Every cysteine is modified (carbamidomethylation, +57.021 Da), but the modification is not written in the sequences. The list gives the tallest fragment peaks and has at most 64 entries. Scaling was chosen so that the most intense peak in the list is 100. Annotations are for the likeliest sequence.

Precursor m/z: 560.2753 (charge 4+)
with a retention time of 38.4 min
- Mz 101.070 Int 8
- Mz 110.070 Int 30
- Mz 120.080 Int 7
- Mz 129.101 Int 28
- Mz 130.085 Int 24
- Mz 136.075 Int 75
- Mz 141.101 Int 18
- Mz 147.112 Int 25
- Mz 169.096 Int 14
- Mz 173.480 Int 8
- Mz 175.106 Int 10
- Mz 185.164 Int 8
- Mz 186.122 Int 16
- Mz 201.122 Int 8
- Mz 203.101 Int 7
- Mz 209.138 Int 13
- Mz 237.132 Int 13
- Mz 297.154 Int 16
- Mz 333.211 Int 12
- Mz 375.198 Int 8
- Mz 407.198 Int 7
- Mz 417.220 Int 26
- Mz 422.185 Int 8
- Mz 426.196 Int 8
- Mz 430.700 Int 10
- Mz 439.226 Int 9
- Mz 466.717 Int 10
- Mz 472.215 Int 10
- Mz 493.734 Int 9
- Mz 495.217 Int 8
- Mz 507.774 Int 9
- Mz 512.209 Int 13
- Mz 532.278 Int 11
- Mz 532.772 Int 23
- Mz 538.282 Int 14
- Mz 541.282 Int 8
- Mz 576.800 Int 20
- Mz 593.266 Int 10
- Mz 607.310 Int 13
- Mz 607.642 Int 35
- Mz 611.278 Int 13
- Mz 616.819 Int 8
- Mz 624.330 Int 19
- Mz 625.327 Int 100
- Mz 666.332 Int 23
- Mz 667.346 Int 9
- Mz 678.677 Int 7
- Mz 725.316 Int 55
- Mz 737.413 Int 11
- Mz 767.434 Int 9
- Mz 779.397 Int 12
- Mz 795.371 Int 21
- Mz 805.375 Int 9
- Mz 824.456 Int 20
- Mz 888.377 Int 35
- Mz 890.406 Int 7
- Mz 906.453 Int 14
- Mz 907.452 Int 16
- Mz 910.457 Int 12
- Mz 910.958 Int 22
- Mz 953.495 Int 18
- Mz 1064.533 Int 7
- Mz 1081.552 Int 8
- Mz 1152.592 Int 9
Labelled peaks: [(101.070, "imm(Q)"), (110.070, "imm(H)"), (129.101, "y1-H2O"), (130.085, "y1-NH3"), (136.075, "imm(Y)"), (141.101, "internal PA-CO"), (147.112, "y1"), (169.096, "internal PA"), (201.122, "internal TV"), (297.154, "internal PAQ"), (333.211, "y3"), (417.220, "y12(3+)"), (426.196, "internal PAQE"), (439.226, "internal THTV"), (495.217, "b9(2+)"), (512.209, "b5"), (532.278, "y10-H2O(2+)"), (532.772, "y10-NH3(2+)"), (541.282, "y10(2+)"), (576.800, "y11(2+)"), (593.266, "b6-H2O"), (611.278, "b6"), (616.819, "y12-NH3(2+)"), (625.327, "y12(2+)"), (725.316, "b7"), (767.434, "y7"), (824.456, "y8"), (888.377, "b8"), (953.495, "y9"), (1064.533, "y10-NH3"), (1081.552, "y10"), (1152.592, "y11")]
First choice: DGTHTVNYTPAQEGPHTVSVK
ID confidence: secure
Not ruled out: none
PTMs: none
Molecular formula: C96H148N28O34
Calculated mass: 2237.0713 Da
Error: +0.4 ppm
Explained intensity: 63%
Backbone bonds with an ion: 12 of 20
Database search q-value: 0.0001
Precursor neutral mass: 2237.072 Da
Order not fixed by the main ion series: D1-T5, P15-V18, S19-V20

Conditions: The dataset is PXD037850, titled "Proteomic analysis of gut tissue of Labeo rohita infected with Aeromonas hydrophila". The biological material was derived from Labeo rohita. SDS lysis, FASP trypsin digestion, C18 tip cleanup; 1 ug peptides on Easy-nLC 1200 with Orbitrap Fusion, 120 min gradient, DDA, label-free quantification. Sample conditions: material: intestine tissue; treatment: vehicle (PBS injection); time: 48 hours post infection. The protein sample was treated with trypsin for digestion. Mass spectrometer: Orbitrap Fusion. Fragmentation method: HCD.